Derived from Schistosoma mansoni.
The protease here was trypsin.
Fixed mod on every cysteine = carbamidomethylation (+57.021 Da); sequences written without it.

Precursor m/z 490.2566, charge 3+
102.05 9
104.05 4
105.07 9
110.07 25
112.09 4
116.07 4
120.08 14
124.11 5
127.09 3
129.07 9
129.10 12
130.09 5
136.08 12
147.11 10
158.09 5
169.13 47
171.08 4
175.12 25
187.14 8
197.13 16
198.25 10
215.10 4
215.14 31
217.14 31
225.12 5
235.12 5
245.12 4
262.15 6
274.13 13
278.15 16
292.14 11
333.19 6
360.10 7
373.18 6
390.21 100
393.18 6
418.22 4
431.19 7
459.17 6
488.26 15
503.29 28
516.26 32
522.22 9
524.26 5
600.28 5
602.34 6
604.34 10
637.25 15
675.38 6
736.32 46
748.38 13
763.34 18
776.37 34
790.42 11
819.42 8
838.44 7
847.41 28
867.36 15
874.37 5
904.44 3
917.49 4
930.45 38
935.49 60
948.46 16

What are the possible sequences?
#1 EIGPHPYATIGASR (confidence 99%)

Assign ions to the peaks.
y4 = 390.21, y9 = 935.49, b7-H2O = 776.37, b5-H2O = 516.26, a2 = 215.14, y5 = 503.29, b8-H2O = 847.41, imm(H) = 110.07, y1 = 175.12, b9-H2O = 948.46, imm(Y) = 136.08, int(GPH) = 292.14, y6 = 604.34, a1 = 102.05, int(GA) = 129.07, y8 = 838.44, y7 = 675.38, y3 = 333.19, y4-NH3 = 373.18, y2 = 262.15, int(PH) = 235.12, b2-H2O = 225.12, y1-NH3 = 158.09, y2-NH3 = 245.12, y9-H2O = 917.49, imm(R-NH3) = 112.09

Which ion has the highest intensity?
The ion y4 accounts for m/z 390.21: the last 4 residues (GASR), charge 1+.

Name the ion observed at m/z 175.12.
m/z 175.12 is y1: the last residue (R), charge 1+.

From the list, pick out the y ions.
y1, y2, y3, y4, y5, y6, y7, y8 and y9.

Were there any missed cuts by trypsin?
Missed sites: 0.